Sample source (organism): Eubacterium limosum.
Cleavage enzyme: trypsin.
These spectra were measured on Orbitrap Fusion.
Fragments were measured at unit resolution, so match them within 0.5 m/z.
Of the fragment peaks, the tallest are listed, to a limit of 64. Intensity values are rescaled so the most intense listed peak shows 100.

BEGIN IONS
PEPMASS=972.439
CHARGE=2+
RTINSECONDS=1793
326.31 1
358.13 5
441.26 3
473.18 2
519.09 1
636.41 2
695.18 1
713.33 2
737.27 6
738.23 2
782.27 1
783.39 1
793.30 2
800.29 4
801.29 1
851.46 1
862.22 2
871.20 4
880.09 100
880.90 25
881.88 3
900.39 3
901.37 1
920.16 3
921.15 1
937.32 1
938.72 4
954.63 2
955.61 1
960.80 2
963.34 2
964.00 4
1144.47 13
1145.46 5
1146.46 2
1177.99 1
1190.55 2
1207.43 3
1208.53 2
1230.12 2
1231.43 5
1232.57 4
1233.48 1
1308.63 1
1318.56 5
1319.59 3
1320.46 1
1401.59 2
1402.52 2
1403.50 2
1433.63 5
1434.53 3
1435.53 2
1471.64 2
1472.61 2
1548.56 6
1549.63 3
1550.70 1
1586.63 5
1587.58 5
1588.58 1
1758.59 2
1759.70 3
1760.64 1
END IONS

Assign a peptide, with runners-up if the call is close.
GQPIDDSSPFYTYDPNK [0.99]

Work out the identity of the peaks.
y15^2 (880.09); y9 (1144.47); y6 (737.27); y13 (1548.56); b14 (1586.63); y9 iso1 (1145.46); y12 (1433.63); b14 iso1 (1587.58); y10 (1231.43); y3 (358.13); y11 (1318.56); b8 (800.29); y10 iso1 (1232.57); y13 iso1 (1549.63); b11 (1207.43); y11 iso1 (1319.59); y12 iso1 (1434.53); y7 (900.39); precursor-H2O^2 (963.34); b13 (1471.64); y6 iso1 (738.23); b13 iso1 (1472.61); y5 (636.41); y15 (1758.59); y4 (473.18); b11 iso1 (1208.53); y7 iso1 (901.37); b8 iso1 (801.29); b8-H2O (782.27)